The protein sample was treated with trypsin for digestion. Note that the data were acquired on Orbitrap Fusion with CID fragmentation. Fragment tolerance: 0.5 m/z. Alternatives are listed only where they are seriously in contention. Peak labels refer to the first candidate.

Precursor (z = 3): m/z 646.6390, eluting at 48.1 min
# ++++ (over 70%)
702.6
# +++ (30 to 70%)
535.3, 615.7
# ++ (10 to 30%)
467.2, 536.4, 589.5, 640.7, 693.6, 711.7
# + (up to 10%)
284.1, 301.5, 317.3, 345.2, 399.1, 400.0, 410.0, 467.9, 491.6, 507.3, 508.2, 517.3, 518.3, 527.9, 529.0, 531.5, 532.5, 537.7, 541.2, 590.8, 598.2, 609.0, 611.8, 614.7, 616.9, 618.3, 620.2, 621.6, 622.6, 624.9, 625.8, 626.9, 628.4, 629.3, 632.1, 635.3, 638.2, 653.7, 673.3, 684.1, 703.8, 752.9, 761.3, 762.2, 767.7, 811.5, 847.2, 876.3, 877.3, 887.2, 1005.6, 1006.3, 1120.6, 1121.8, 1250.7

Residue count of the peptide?
The peptide is 16 residues long.

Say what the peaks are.
b5(2+) at 345.2, b6(2+) at 410.0, b7(2+) at 467.2, a3 at 507.3, b3 at 535.3, b3 13C at 536.4, b9(2+) at 589.5, p-H2O(3+) at 640.7, y13-H2O(2+) or y13-NH3(2+) at 693.6, y13(2+) at 702.6, b11(2+) at 711.7, y7 at 761.3, y7 13C at 762.2, b13(2+) at 811.5, y8 at 876.3, y9 at 1005.6

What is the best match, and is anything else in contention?
- [TMT6plex]-APHPGEDEDEDTVAAR, probability 99%

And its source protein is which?
RNA polymerase II-associated protein 1 (PAPYR_1749, A0ABQ8UR95), residues 402 to 417.

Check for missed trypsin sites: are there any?
No missed cleavages.

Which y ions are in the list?
y7, y8, y9 and y13.